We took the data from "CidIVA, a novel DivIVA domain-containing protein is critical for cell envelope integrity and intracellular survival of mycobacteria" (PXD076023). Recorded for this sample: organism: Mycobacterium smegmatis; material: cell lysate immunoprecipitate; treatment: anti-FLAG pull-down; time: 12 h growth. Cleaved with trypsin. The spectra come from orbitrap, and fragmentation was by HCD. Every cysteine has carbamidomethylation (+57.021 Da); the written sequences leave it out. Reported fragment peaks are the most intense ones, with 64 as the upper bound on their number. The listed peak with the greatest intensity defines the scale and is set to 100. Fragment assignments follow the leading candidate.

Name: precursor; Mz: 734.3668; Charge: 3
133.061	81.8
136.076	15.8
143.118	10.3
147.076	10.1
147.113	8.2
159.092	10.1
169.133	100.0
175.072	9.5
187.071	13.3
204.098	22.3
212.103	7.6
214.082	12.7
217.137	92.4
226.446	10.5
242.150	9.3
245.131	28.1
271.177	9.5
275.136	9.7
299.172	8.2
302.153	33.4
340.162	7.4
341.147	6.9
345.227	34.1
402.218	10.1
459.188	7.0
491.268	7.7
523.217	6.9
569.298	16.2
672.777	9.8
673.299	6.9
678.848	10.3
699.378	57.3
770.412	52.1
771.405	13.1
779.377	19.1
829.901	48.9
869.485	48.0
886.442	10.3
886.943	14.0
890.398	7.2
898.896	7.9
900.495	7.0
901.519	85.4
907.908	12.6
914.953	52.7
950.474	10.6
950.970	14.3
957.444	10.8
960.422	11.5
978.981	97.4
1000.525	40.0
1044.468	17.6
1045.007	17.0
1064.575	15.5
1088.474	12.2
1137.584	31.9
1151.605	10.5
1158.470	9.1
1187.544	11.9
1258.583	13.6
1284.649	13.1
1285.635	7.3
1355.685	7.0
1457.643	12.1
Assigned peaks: y3 345.227, y7 699.378, y8 770.412, y9 869.485, y10 1000.525, y11 1137.584, y11++ 569.298, y12 1284.649, y13 1355.685, y15++ 779.377, y16++ 829.901, y17++ 886.442, y18++ 914.953, y19++ 950.474, y20++ 978.981, b2 245.131, b3 302.153, b20++ 957.444, y2-NH3 271.177, a2 217.137, int. DA 187.071, int. AGI 242.150, int. GAGI 299.172, y17++ isotope 886.943, y19++ isotope 950.970
Possible sequences:
1. LMGAGITSDAFHMVAPAADGLR (confidence 0.99)
Molecular formula: C95H153N27O29S2; Calculated mass: 2200.0769 Da; Precursor mass error: +0.8 ppm; Share of listed intensity explained: 54%; Cleavages seen: 15 of 21; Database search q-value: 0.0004